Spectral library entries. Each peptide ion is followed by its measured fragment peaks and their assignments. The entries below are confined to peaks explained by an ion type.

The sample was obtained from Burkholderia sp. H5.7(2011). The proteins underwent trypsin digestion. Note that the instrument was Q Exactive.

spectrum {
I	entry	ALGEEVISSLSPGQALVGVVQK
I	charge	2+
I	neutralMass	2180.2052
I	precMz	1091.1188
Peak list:
[1582.935,22] y16
[1469.836,54] y15
[1382.798,21] y14
[1295.767,20] y13
[1182.690,73] y12
[1095.655,100] y11
[998.588,9] y10
[981.517,5] b10-H2O
[886.455,4] b9
[868.442,10] b9-H2O
[813.514,10] y8
[799.412,4] b8
[781.411,4] b8-H2O
[742.480,12] y7
[712.385,20] b7
[629.402,18] y6
[599.304,42] b6
[581.294,4] b6-H2O
[571.309,14] a6
[566.328,8] int PGQALV
[530.331,51] y5
[500.229,15] b5
[467.260,4] int PGQAL
[429.199,8] int LGEE
[415.181,9] int GEEV
[374.240,20] y3
[371.194,9] b4
[354.177,4] int PGQA
[316.116,16] int GEE
[300.156,9] int LGE
[275.172,10] y2
[258.144,5] y2-NH3
[257.160,5] y2-H2O
[242.151,8] b3
[228.134,4] int VQ
[187.072,11] int GE
[185.129,4] b2
}
How sure: 0.99

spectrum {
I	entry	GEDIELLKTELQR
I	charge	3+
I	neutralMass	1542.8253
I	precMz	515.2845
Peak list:
[1129.654,16] y9
[1000.618,22] y8
[887.532,56] y7
[774.448,86] y6
[757.427,4] y6-NH3
[734.905,5] y12-H2O²⁺
[679.389,67] y11²⁺
[670.383,8] y11-H2O²⁺
[646.353,92] y5
[628.338,6] y5-H2O
[621.876,22] y10²⁺
[565.334,46] y9²⁺
[556.328,35] y9-H2O²⁺
[545.304,23] y4
[500.812,22] y8²⁺
[471.245,21] int DIEL
[444.270,15] y7²⁺
[435.265,5] y7-H2O²⁺
[416.261,22] y3
[387.728,21] y6²⁺
[379.216,4] y6-NH3²⁺
[358.161,56] int EDI
[356.217,10] int IEL
[340.151,6] int EDI-H2O
[303.179,7] y2
[302.099,33] b3
[284.087,7] b3-H2O
[245.078,6] int ED
[243.134,28] int IE
[242.187,13] int LK
[229.119,35] int DI
[227.066,4] int ED-H2O
[225.124,3] int IE-H2O
[215.139,18] int IE-CO
[201.124,60] int DI-CO
[187.072,66] b2
[175.119,21] y1
[159.077,100] a2
}
How sure: 0.99

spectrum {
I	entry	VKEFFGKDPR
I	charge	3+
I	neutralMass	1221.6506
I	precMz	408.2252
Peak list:
[866.448,2] y7
[719.379,3] y6
[572.316,4] y5
[476.252,1] b8²⁺
[448.220,5] int FGKD
[357.214,1] b3
[333.195,2] int FGK
[301.151,3] int GKD
[272.172,100] y2
[255.145,4] y2-NH3
[254.161,3] y2-H2O
[175.119,19] y1
[158.092,2] y1-NH3
[120.081,10] F immonium
}
How sure: 0.98

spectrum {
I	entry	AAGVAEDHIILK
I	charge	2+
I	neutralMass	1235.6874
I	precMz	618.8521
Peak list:
[1094.617,25] y10
[977.500,9] b10
[938.535,88] y8
[920.514,6] y8-H2O
[867.495,31] y7
[864.416,10] b9
[751.331,9] b8
[738.446,23] y6
[623.421,22] y5
[583.331,9] y11²⁺
[547.813,27] y10²⁺
[519.301,10] y9²⁺
[495.215,7] int EDHI
[486.361,10] y4
[469.767,18] y8²⁺
[453.174,10] int AEDH
[382.133,6] int EDH
[373.281,19] y3
[299.170,22] b4
[271.176,75] a4
[260.197,31] y2
[253.092,5] int DH
[228.134,9] int AGV
[200.102,95] b3
[157.097,18] int GV
[147.113,46] y1
[143.081,51] b2
[130.086,24] y1-NH3
[129.102,100] y1-H2O
[115.087,63] a2
[110.071,7] H immonium
[86.097,9] L/I immonium
}
How sure: 0.99